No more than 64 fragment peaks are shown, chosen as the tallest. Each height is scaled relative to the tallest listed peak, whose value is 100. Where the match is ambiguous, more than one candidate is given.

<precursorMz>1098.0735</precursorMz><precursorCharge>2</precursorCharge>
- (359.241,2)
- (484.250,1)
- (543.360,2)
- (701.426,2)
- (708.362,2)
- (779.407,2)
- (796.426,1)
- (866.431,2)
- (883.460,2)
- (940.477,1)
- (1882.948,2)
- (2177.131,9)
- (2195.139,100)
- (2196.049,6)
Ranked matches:
* QLALGGGGAASGPEDVNGTALIAR - 90%
Elemental formula: C92H155N29O33
Calculated mass: 2194.1342 Da
Share of listed intensity explained: 88%
Bond coverage: 7 of 23
Source protein: Alanine--tRNA ligase (alaS, Q9A5C1)
Location: 759-782
Observed mass: 2194.132 Da
Ion assignments: {"359.241": "y3+", "543.360": "y5+", "701.426": "y7+", "1882.948": "y21+", "796.426": "b10+", "883.460": "b11+", "940.477": "b12+", "708.362": "b9-NH3+", "779.407": "b10-NH3+", "866.431": "b11-NH3+", "2195.139": "precursor+"}

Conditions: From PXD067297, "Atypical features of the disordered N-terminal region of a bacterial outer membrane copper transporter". The sample material stems from Caulobacter vibrioides NA1000. Recorded for this sample: strain: NA1000; medium: PYE. Proteins were cut into peptides with trypsin. The instrument in this experiment was timsTOF Pro.